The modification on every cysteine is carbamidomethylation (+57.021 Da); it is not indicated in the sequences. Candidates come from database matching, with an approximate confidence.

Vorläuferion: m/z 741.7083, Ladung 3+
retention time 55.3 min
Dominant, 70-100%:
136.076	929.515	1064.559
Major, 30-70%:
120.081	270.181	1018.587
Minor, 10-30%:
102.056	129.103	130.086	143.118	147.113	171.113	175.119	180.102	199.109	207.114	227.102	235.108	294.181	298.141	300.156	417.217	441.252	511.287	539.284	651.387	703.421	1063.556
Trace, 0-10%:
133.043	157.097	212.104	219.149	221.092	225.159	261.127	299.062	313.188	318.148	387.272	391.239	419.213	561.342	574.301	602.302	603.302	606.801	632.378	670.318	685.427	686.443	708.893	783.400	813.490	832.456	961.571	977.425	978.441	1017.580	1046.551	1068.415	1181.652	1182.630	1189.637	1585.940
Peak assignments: 147.113 y1 +K, 391.239 y3 +MI, 561.342 y5 +GL, 632.378 y6 +A, 703.421 y7 +A, 832.456 y8 +E, 929.515 y9 +P, 235.108 b2 +YA, 1068.415 b9, 129.103 y1-H2O, 130.086 y1-NH3, 207.114 a2, 298.141 internal PEA, 313.188 internal AAGL, 539.284 internal PEAAGL, 102.056 imm(E), 133.043 imm(C(cam)), 136.076 imm(Y)
Possible sequences: {"YAESEKAECLLPEAAGLMIK": 0.90}
Explained intensity: 40%
Neutral mass: 2222.103 Da
Order not fixed by the main ion series: Y1-A2, E3-C9, G16-L17, M18-I19
Probable second peptide in the scan: VGLM[+15.9949]PNSNPLFFK (2+), giving 157.097 b2, 270.181 b3, 294.181 y2, 417.217 b4, 441.252 y3, 651.387 y5, 1063.556 y9

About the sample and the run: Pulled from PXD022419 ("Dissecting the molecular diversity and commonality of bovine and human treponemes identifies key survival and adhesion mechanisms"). enzyme=trypsin. The instrument used was Q Exactive.